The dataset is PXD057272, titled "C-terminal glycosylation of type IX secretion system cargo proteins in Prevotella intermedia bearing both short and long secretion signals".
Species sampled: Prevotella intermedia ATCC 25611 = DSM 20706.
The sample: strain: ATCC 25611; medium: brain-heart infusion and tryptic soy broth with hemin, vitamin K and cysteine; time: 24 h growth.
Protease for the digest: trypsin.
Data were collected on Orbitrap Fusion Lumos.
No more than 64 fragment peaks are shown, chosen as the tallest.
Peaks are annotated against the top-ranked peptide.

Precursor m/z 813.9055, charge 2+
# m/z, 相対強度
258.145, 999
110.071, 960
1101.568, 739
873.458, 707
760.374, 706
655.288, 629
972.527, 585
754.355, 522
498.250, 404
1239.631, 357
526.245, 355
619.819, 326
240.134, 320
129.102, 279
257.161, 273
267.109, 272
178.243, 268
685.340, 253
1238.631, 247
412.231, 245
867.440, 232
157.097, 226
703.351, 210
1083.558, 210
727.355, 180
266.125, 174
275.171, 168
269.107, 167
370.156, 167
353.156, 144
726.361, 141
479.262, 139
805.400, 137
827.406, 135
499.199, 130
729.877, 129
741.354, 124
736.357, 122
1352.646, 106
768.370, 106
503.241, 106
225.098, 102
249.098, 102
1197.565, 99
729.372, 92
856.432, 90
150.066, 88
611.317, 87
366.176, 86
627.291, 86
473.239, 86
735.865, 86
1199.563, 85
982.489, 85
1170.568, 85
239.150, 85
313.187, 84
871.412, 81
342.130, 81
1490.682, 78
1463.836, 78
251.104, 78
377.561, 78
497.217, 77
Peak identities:
110.071,H immonium
129.102,a2
157.097,b2
225.098,int SH
240.134,b3-18
249.098,int HE-18
257.161,y2-18
258.145,b3
266.125,int HQ
267.109,int HE
269.107,int MH
275.171,y2
353.156,int SHQ
366.176,int HEV
370.156,int TMH
412.231,y3
479.262,int HEVI
497.217,int MHEV
498.250,a5
499.199,int TMHE
526.245,b5
619.819,y11^2
627.291,a6
655.288,b6
685.340,y12^2
703.351,y6
726.361,a7
727.355,y13-17^2
735.865,y13^2
754.355,b7
760.374,y7
805.400,parent-17^2
856.432,y8-17
867.440,b8
873.458,y8
972.527,y9
1083.558,y10-18
1101.568,y10
1197.565,b12-18
1238.631,y11
1239.631,y11 13C
1352.646,b13
Likeliest peptide: GVTMHEVIGGFSHQK
Estimated probability: 0.99
Chemical formula: C71H111N21O21S
Theoretical neutral mass: 1625.7984 Da
Precursor error: -1.2 ppm
Intensity explained: 85%
Bonds covered: 10 of 14
Observed mass: 1625.796 Da
Order not shown by the fragments: G1-V2, G10-S12, Q14-K15